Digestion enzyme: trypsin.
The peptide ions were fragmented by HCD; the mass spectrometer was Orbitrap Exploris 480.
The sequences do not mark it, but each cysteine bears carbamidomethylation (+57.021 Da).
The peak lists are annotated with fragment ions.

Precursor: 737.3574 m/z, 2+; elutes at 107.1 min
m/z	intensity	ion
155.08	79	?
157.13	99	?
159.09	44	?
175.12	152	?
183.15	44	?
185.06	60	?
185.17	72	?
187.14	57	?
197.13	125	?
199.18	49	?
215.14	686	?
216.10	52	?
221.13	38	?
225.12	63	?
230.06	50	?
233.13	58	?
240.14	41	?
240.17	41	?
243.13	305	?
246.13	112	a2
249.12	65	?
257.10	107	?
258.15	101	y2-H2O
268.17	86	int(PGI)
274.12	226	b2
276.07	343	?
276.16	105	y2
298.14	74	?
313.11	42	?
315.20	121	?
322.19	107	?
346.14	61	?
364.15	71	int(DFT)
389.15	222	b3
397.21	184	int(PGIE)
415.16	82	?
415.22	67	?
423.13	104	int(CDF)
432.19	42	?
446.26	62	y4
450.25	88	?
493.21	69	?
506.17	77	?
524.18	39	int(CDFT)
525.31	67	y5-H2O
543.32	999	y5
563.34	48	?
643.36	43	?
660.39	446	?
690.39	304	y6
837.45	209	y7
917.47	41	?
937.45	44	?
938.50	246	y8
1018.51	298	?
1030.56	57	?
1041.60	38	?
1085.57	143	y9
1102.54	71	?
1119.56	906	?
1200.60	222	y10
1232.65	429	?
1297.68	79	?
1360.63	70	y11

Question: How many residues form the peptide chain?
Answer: It contains 12 residues.

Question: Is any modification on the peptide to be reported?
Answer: No reportable modification.

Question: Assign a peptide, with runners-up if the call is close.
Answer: ICDFTFFPGIEK
Estimated confidence: 0.99
Not ruled out: none found

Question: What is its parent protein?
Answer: NADP-dependent oxidoreductase domain-containing protein (A0A8R2AHP3), residues 305 to 316.